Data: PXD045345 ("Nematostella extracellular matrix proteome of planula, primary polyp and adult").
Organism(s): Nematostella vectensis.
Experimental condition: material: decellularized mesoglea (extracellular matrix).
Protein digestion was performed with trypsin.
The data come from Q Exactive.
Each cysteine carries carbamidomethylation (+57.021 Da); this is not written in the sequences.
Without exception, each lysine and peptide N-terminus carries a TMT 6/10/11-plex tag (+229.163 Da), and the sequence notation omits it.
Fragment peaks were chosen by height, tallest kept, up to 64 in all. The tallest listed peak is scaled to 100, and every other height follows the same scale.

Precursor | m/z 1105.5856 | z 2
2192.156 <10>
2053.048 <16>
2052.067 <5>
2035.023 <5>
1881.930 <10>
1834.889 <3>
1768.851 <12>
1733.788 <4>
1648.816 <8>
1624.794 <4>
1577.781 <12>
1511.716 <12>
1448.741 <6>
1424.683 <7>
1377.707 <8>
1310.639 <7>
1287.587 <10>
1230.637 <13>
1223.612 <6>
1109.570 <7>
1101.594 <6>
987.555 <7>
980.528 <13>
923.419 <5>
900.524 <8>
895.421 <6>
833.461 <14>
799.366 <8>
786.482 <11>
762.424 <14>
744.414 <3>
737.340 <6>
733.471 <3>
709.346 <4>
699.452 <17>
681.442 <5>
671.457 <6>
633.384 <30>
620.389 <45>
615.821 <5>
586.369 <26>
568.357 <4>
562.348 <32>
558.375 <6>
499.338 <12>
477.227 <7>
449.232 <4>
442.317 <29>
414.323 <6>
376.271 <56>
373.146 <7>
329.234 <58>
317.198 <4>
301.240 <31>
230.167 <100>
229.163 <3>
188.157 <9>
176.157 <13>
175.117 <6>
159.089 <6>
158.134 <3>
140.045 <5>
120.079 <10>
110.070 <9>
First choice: VIGSLSNSNEFAEAWK
Confidence: 99%
Modified residues: only the fixed ones | Monoisotopic mass: 2209.1785 Da | Precursor mass error: -9.9 ppm | Share of listed intensity explained: 75% | Precursor neutral mass: 2209.157 Da
Fragment assignments: 376.271 = y1 | 562.348 = y2 | 633.384 = y3 | 762.424 = y4 | 833.461 = y5 | 980.528 = y6 | 1109.570 = y7 | 1223.612 = y8 | 1310.639 = y9 | 1424.683 = y10 | 1511.716 = y11 | 1624.794 = y12 | 1768.851 = y14 | 1881.930 = y15 | 329.234 = b1 | 442.317 = b2 | 499.338 = b3 | 586.369 = b4 | 699.452 = b5 | 786.482 = b6 | 900.524 = b7 | 987.555 = b8 | 1101.594 = b9 | 1230.637 = b10 | 1377.707 = b11 | 1448.741 = b12 | 1577.781 = b13 | 1648.816 = b14 | 1834.889 = b15 | 744.414 = y4-H2O | 568.357 = b4-H2O | 681.442 = b5-H2O | 301.240 = a1 | 414.323 = a2 | 558.375 = a4 | 671.457 = a5 | 120.079 = F immonium | 159.089 = W immonium | 230.167 = whole tag